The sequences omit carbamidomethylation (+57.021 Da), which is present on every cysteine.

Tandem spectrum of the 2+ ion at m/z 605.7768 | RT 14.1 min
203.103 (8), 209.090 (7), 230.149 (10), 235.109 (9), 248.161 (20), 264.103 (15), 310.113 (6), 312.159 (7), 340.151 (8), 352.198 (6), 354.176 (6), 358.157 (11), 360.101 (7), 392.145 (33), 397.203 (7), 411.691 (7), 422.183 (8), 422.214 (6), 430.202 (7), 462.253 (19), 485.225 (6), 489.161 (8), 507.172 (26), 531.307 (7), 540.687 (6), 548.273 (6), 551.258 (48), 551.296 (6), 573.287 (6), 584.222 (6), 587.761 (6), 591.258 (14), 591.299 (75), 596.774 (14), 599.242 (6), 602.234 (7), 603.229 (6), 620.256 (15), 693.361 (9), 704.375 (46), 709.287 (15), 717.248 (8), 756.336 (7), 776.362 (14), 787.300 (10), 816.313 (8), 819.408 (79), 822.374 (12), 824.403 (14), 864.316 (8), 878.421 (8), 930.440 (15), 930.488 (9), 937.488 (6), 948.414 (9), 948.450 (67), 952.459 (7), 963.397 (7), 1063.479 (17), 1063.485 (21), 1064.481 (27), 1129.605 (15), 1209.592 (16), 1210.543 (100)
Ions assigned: 248.16 y2 +TK | 462.25 y4 +DV | 591.30 y5 +E | 704.38 y6 +L | 819.41 y7 +D | 948.45 y8 +E | 1063.48 y9 +D | 392.15 b3 +FDE | 507.17 b4 +D | 620.26 b5 +L | 864.32 b7 +ED | 963.40 b8 +V | 230.15 y2-H2O | 573.29 y5-H2O | 930.44 y8-H2O | 489.16 b4-H2O | 235.11 a2 | 596.77 precursor-H2O++ | 1210.54 precursor | 360.10 internal DED
Interpretation: FDEDLEDVTK - 99%
Mods: none; Monoisotopic mass: 1209.5401 Da; Precursor mass error: -0.9 ppm; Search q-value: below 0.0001; Taxon: Saccharomyces cerevisiae; Neutral mass: 1209.539 Da; Stretches of unproven order: T9-K10

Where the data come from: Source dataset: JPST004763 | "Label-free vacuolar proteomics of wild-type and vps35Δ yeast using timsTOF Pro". The sample material stems from Saccharomyces cerevisiae. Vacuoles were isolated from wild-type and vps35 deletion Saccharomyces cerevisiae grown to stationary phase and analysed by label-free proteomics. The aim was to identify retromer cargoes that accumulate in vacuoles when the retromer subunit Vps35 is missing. Isolated vacuoles digested with the iST kit; label-free DDA-PASEF on a timsTOF Pro; searched against UniProt yeast with PEAKS Studio X at 1% FDR. Recorded for this sample: strain: BY4741; material: isolated vacuoles; genotype: vps35 deletion; time: stationary phase. Proteolysis was carried out with trypsin. Acquisition instrument: timsTOF Pro.